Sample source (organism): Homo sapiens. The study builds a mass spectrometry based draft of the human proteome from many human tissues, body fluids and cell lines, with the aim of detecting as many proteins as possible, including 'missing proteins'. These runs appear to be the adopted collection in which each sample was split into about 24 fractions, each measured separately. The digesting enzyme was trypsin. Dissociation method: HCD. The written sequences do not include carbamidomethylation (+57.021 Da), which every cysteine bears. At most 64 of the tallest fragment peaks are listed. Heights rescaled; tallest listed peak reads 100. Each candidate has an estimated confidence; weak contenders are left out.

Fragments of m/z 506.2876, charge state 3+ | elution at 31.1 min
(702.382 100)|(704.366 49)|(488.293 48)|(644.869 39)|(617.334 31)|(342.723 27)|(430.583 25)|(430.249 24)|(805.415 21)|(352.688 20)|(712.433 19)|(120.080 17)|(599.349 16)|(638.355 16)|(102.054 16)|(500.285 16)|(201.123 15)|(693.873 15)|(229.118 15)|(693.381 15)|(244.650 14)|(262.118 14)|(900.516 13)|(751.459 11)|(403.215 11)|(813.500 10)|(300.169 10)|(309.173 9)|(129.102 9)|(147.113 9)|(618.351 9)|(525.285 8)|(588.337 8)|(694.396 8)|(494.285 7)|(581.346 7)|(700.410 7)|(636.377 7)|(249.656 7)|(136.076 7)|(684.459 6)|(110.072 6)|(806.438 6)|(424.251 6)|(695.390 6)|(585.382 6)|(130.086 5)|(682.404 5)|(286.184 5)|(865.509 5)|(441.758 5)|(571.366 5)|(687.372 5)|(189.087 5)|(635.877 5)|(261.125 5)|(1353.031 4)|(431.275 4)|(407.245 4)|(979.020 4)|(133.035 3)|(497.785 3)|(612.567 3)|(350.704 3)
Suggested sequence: LDIRTLTSEGQRK
Confidence in the match: 99%
Modified residues: none | Elemental formula: C63H113N21O22 | Theoretical neutral mass: 1515.8369 Da | Mass error: +2.7 ppm | Source protein: EGF domain-specific O-linked N-acetylglucosamine transferase (EOGT, Q5NDL2) | Measured neutral mass: 1515.841 Da
Assignments: 102.054 = imm E, 129.102 = y1-H2O, 130.086 = y1-NH3, 147.113 = y1, 189.087 = int(TS), 201.123 = a2, 229.118 = b2, 244.650 = y4²⁺, 249.656 = b4²⁺, 286.184 = y2-NH3, 300.169 = y5-H2O²⁺, 309.173 = y5²⁺, 352.688 = y6²⁺, 403.215 = y7²⁺, 407.245 = b7²⁺, 430.249 = y11³⁺, 430.583 = y11³⁺ M+1, 431.275 = y3, 441.758 = b8-H2O²⁺, 488.293 = y4, 500.285 = p-H2O³⁺, 581.346 = b5-H2O, 599.349 = b5, 617.334 = y5, 644.869 = y11²⁺, 693.381 = y12-H2O²⁺, 693.873 = y12-NH3²⁺, 702.382 = y12²⁺, 704.366 = y6, 712.433 = b6, 805.415 = y7, 900.516 = b8